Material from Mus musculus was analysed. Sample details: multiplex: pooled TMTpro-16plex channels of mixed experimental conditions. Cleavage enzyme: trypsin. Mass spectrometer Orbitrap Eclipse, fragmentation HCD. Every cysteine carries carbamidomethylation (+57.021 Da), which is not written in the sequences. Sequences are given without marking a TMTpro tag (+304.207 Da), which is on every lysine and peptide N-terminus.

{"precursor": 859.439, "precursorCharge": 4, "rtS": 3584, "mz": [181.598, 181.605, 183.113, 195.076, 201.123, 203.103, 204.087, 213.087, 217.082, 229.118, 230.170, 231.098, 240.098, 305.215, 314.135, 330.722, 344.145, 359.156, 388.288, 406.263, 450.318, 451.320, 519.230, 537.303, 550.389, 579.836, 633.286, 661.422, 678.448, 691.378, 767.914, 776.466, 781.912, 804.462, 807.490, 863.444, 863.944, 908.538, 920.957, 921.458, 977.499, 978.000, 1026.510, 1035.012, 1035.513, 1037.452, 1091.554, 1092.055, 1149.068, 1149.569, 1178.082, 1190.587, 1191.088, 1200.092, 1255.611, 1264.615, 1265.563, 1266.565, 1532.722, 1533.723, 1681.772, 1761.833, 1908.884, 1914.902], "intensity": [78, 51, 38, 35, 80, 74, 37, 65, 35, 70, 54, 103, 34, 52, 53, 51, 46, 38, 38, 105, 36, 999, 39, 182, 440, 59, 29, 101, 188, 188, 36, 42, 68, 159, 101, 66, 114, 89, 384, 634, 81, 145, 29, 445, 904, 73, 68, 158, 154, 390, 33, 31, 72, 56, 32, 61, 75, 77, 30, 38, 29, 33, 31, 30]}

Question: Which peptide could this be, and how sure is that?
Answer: TMPGLPTRPCFYDIDLDTETEQVK, highly likely

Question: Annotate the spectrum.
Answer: 451.320 -> y(1) +K; 550.389 -> y(2) +V; 678.448 -> y(3) +Q; 807.490 -> y(4) +E; 908.538 -> y(5) +T; 406.263 -> b(1) +T; 537.303 -> b(2) +M; 691.378 -> b(4) +PG; 804.462 -> b(5) +L; 579.836 -> b(8)++ +PTR; 781.912 -> b(11)++ +PCF; 863.444 -> b(12)++ +Y; 920.957 -> b(13)++ +D; 977.499 -> b(14)++ +I; 1035.012 -> b(15)++ +D; 1091.554 -> b(16)++ +L; 1149.068 -> b(17)++ +D; 661.422 -> y(3)-NH3; 1190.587 -> b(18)-H2O++; 1191.088 -> b(18)-NH3++; 1255.611 -> b(19)-NH3++; 776.466 -> a(5); 201.123 -> internal DI-CO; 203.103 -> internal TE-CO; 213.087 -> internal TE-H2O; 217.082 -> internal DT; 229.118 -> internal DI; 231.098 -> internal TE; 344.145 -> internal DID; 359.156 -> internal TEQ; 305.215 -> cleaved tag; 863.944 -> b(12)++ M+1; 921.458 -> b(13)++ M+1; 978.000 -> b(14)++ M+1; 1035.513 -> b(15)++ M+1; 1092.055 -> b(16)++ M+1; 1149.569 -> b(17)++ M+1

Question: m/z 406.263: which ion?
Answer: The peak at m/z 406.263 is the ion b(1), which here means the first residue (T), charge 1+.

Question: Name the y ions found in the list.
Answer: y1, y2, y3, y4 and y5.

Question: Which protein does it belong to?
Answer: Monofunctional C1-tetrahydrofolate synthase, mitochondrial (Mthfd1l, Q3V3R1), residues 951 to 974.